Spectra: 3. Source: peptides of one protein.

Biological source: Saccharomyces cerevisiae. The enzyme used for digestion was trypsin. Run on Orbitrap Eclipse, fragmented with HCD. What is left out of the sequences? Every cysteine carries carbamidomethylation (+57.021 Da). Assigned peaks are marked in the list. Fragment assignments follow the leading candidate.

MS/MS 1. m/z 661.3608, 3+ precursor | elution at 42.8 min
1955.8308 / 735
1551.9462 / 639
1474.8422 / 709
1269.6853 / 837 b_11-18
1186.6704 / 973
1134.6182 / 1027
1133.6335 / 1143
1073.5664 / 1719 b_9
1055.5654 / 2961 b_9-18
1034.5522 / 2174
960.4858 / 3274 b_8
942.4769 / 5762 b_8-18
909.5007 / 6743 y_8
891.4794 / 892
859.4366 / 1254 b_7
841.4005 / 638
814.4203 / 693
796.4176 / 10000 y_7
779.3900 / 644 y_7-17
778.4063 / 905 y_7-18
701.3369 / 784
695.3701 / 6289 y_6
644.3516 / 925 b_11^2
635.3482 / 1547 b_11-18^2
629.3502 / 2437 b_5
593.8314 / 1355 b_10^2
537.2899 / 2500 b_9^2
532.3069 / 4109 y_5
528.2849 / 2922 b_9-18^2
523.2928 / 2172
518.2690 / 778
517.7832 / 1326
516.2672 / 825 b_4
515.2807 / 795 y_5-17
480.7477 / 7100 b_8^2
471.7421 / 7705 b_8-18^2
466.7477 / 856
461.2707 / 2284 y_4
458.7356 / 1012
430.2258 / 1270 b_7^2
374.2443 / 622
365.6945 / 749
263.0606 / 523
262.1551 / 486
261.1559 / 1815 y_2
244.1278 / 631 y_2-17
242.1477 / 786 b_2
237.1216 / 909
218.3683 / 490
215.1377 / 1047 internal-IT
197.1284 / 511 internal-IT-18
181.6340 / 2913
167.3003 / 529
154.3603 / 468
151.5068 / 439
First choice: IQHHITETILTYASLNK (confident, 99%)

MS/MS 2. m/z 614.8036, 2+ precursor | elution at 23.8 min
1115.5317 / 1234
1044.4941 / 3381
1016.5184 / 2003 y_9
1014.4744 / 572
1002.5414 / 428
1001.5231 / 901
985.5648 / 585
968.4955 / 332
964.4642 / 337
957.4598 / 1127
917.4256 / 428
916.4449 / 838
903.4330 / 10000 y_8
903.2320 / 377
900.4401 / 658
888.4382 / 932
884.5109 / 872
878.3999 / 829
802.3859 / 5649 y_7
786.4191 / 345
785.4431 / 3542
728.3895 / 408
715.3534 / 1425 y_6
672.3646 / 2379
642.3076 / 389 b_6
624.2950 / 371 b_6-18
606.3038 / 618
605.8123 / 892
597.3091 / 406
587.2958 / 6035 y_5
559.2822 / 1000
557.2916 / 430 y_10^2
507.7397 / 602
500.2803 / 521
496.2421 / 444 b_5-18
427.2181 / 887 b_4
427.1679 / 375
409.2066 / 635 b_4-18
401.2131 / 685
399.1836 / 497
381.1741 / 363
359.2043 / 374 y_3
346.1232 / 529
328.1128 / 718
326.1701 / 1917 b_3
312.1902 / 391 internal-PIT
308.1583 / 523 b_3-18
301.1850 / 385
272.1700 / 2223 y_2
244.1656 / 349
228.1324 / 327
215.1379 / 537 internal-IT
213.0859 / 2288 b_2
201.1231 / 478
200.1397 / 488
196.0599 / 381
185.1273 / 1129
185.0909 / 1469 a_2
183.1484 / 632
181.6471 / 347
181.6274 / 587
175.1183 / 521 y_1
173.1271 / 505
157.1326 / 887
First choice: DPITSQPMSPR (confident, 99%)

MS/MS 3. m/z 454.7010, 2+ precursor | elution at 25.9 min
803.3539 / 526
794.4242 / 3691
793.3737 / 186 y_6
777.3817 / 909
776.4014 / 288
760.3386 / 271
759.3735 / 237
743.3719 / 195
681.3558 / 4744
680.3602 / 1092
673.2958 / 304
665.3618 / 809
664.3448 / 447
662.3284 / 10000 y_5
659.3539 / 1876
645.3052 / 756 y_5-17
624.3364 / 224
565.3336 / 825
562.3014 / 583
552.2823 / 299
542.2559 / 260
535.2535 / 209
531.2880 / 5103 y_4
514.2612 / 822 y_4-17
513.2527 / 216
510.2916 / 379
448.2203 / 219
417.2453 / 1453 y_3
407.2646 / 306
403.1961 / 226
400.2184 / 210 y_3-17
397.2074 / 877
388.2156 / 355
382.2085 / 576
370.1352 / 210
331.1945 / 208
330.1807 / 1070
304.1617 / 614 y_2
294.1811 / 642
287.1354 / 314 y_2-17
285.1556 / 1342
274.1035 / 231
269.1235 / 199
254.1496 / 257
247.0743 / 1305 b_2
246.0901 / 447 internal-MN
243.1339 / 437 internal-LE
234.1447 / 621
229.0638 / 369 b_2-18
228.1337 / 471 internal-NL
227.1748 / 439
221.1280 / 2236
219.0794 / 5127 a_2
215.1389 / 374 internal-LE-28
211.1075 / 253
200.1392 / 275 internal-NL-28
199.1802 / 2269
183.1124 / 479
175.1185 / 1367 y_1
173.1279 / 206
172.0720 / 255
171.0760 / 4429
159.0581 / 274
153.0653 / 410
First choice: DMMNLER (confident, 99%)

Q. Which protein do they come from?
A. Low-affinity phosphate transporter PHO91 (PHO91, P27514).

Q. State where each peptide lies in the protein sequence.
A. IQHHITETILTYASLNK (273-289), DMMNLER (353-359), DPITSQPMSPR (496-506).

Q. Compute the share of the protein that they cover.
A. 4%, that is 35 of 894 residues.